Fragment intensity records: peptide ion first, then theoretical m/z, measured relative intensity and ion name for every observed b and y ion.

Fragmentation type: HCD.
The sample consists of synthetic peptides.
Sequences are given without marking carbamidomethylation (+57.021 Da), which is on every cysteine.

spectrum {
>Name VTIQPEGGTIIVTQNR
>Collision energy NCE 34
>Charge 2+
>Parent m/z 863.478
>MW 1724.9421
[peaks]
175.119 | 14 [y1];
201.123 | 19 [b2];
289.162 | 3 [y2];
314.207 | 2 [b3];
417.220 | 3 [y3];
442.266 | 4 [b4];
518.268 | 13 [y4];
617.337 | 13 [y5];
642.849 | 7 [y12^2];
668.361 | 4 [b6];
730.421 | 16 [y6];
843.505 | 9 [y7];
944.552 | 6 [y8];
1001.574 | 7 [y9];
1058.595 | 24 [y10];
1187.638 | 10 [y11];
1284.691 | 100 [y12];
1412.749 | 5 [y13];
1525.833 | 1 [y14]
}

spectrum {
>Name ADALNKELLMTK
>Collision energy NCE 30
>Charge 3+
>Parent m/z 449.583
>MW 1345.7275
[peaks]
147.113 | 41 [y1];
187.071 | 80 [b2];
246.646 | 1 [y4^2];
248.160 | 63 [y2];
258.108 | 17 [b3];
379.201 | 49 [y3];
431.757 | 12 [y7^2];
488.778 | 48 [y8^2];
492.285 | 45 [y4];
545.320 | 34 [y9^2];
580.839 | 100 [y10^2];
605.369 | 32 [y5];
613.330 | 2 [b6];
638.352 | 74 [y11^2];
734.412 | 47 [y6];
742.373 | 16 [b7];
855.457 | 8 [b8];
862.507 | 25 [y7];
976.550 | 38 [y8];
1089.634 | 3 [y9]
}

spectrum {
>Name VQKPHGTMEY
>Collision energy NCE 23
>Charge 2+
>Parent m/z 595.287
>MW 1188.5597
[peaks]
182.081 | 16 [y1];
228.134 | 70 [b2];
311.124 | 9 [y2];
356.229 | 8 [b3];
440.229 | 5 [b8^2];
442.164 | 6 [y3];
481.724 | 8 [y8^2];
504.750 | 100 [b9^2];
543.212 | 2 [y4];
545.753 | 25 [y9^2];
590.341 | 18 [b5];
600.233 | 9 [y5];
647.362 | 3 [b6];
737.292 | 6 [y6];
748.410 | 6 [b7];
834.345 | 61 [y7];
879.451 | 20 [b8];
962.440 | 79 [y8];
1008.493 | 17 [b9];
1090.499 | 5 [y9]
}

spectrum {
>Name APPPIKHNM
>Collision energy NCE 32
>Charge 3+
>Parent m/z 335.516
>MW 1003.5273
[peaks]
150.058 | 18 [y1];
169.097 | 35 [b2];
264.101 | 26 [y2];
370.200 | 62 [y6^2];
401.160 | 100 [y3];
418.726 | 56 [y7^2];
476.287 | 17 [b5];
529.255 | 41 [y4];
642.339 | 17 [y5];
739.392 | 88 [y6];
836.445 | 24 [y7]
}

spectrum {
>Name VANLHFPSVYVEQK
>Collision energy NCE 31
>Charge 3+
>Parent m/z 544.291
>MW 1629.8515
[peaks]
147.113 | 20 [y1];
171.113 | 44 [b2];
252.145 | 2 [y4^2];
268.153 | 4 [b5^2];
275.171 | 32 [y2];
333.676 | 12 [y5^2];
341.687 | 3 [b6^2];
404.214 | 33 [y3];
433.730 | 2 [b8^2];
475.253 | 16 [y8^2];
503.282 | 52 [y4];
535.299 | 28 [b5];
548.787 | 3 [y9^2];
564.795 | 2 [b10^2];
617.317 | 29 [y10^2];
666.346 | 91 [y5];
673.859 | 4 [y11^2];
678.851 | 4 [b12^2];
682.367 | 48 [b6];
730.880 | 25 [y12^2];
765.414 | 19 [y6];
766.399 | 66 [y13^2];
852.446 | 18 [y7];
866.452 | 29 [b8];
949.499 | 100 [y8];
965.520 | 12 [b9];
1096.567 | 38 [y9];
1128.584 | 7 [b10];
1233.626 | 7 [y10]
}

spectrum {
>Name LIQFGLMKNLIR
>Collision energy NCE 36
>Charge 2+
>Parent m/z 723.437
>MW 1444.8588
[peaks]
175.119 | 42 [y1];
227.175 | 25 [b2];
355.234 | 13 [b3];
515.330 | 12 [y4];
546.323 | 9 [y9^2];
643.425 | 39 [y5];
774.465 | 46 [y6];
887.549 | 23 [y7];
944.571 | 98 [y8];
1091.639 | 100 [y9];
1219.698 | 52 [y10]
}

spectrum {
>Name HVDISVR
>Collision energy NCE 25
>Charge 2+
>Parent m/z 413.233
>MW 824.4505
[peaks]
175.119 | 9 [y1];
237.135 | 45 [b2];
352.162 | 7 [b3];
361.219 | 5 [y3];
465.246 | 2 [b4];
474.303 | 24 [y4];
552.278 | 2 [b5];
589.330 | 100 [y5];
651.346 | 1 [b6];
688.399 | 51 [y6]
}

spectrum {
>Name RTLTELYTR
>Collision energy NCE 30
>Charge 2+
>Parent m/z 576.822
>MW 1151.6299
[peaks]
175.119 | 100 [y1];
258.156 | 4 [b2];
276.167 | 11 [y2];
357.711 | 4 [b6^2];
439.230 | 12 [y3];
472.288 | 3 [b4];
489.766 | 12 [b8^2];
552.314 | 64 [y4];
601.330 | 77 [b5];
681.357 | 5 [y5];
714.414 | 56 [b6];
782.404 | 30 [y6];
877.478 | 65 [b7];
895.488 | 58 [y7];
978.525 | 56 [b8];
996.536 | 81 [y8]
}

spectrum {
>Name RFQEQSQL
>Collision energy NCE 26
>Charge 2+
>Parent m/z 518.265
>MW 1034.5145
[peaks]
132.102 | 28 [y1];
260.160 | 13 [y2];
345.172 | 19 [b5^2];
388.688 | 24 [b6^2];
432.235 | 34 [b3];
452.717 | 12 [b7^2];
561.278 | 37 [b4];
689.337 | 100 [b5];
776.369 | 43 [b6];
904.427 | 54 [b7]
}

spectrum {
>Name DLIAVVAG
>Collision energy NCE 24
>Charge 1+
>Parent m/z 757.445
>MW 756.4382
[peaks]
229.118 | 2 [b2];
246.145 | 1 [y3];
342.202 | 8 [b3];
345.213 | 5 [y4];
413.239 | 35 [b4];
416.250 | 5 [y5];
512.308 | 97 [b5];
529.334 | 1 [y6];
611.376 | 100 [b6];
682.413 | 77 [b7]
}

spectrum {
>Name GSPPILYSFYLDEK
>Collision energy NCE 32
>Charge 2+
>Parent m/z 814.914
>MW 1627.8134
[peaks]
147.113 | 7 [y1];
242.114 | 2 [b3];
276.155 | 15 [y2];
339.166 | 3 [b4];
391.182 | 9 [y3];
452.250 | 2 [b5];
504.266 | 6 [y4];
565.334 | 3 [b6];
667.330 | 7 [y5];
694.361 | 10 [y11^2];
728.398 | 1 [b7];
742.887 | 100 [y12^2];
814.398 | 5 [y6];
901.430 | 14 [y7];
1064.494 | 21 [y8];
1177.578 | 22 [y9];
1290.662 | 8 [y10];
1387.714 | 23 [y11];
1484.767 | 1 [y12]
}

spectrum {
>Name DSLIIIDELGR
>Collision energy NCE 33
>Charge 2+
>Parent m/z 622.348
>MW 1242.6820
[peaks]
175.119 | 5 [y1];
203.066 | 8 [b2];
232.140 | 5 [y2];
316.150 | 44 [b3];
345.224 | 7 [y3];
429.234 | 24 [b4];
474.267 | 16 [y4];
542.318 | 4 [b5];
589.294 | 25 [y5];
702.378 | 60 [y6];
815.462 | 100 [y7];
928.546 | 31 [y8];
1041.630 | 2 [y9]
}

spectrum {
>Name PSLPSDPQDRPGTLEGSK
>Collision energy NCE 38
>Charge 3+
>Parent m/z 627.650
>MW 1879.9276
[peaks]
147.113 | 38 [y1];
185.092 | 81 [b2];
234.145 | 10 [y2];
291.166 | 22 [y3];
298.176 | 8 [b3];
420.209 | 15 [y4];
472.762 | 5 [y9^2];
594.304 | 7 [y11^2];
642.831 | 100 [y12^2];
700.344 | 9 [y13^2];
743.860 | 12 [y14^2];
788.415 | 12 [y8];
792.387 | 35 [y15^2];
944.516 | 15 [y9];
1059.543 | 7 [y10];
1284.654 | 42 [y12]
}